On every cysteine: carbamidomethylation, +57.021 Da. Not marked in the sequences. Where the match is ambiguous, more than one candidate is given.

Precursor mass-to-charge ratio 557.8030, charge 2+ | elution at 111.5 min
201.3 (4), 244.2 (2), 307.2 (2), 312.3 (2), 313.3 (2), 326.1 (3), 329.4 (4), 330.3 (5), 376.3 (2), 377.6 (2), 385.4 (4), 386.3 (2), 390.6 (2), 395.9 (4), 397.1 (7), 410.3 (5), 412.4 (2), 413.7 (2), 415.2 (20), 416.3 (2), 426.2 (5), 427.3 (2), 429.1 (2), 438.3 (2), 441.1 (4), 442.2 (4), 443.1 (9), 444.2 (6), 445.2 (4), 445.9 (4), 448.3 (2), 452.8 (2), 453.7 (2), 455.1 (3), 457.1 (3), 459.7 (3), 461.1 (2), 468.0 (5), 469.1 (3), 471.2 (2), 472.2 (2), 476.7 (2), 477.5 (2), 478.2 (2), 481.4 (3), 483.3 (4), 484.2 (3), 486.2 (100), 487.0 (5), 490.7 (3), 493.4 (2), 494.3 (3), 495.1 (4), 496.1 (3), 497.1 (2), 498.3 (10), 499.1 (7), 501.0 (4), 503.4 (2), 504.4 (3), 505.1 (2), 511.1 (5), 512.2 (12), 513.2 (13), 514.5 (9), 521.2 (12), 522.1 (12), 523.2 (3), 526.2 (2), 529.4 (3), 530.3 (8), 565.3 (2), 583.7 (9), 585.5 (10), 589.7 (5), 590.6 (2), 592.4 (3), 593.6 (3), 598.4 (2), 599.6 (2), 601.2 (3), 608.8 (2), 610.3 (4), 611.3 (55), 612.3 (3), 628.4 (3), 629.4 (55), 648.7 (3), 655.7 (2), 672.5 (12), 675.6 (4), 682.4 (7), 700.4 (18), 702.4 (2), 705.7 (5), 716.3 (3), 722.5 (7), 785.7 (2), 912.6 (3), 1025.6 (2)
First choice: DTILSVAPDLA
Confidence: 0.99
Mods: none
Formula: C49H83N11O18
Theoretical neutral mass: 1113.5918 Da
Precursor mass error: -0.3 ppm
Bond coverage: 7 of 10
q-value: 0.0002
Protein match: F-actin-capping protein subunit beta (acp2, Q9HGP5)
Protein positions: 24-34
Precursor neutral mass: 1113.591 Da
Ion assignments: {"312.3": "b_3-H2O", "330.3": "b_3", "415.2": "y_4", "416.3": "y_4 iso1", "443.1": "b_4", "486.2": "y_5", "512.2": "b_5-H2O", "530.3": "b_5", "611.3": "b_6-H2O", "612.3": "b_6-H2O iso1", "629.4": "b_6", "672.5": "y_7", "682.4": "b_7-H2O", "700.4": "b_7", "912.6": "b_9", "1025.6": "b_10"}

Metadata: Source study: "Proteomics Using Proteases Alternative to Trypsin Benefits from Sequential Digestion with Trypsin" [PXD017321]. The analysed material came from Schizosaccharomyces pombe OY26. Sample conditions: strain: oy26; material: whole cell lysate; extract: in-gel digest with AspN. Enzyme: Asp-N. Tandem mass spectra were obtained on LTQ Orbitrap Elite by means of CID fragmentation. Fragment masses are of low resolution, good to about 0.5 m/z.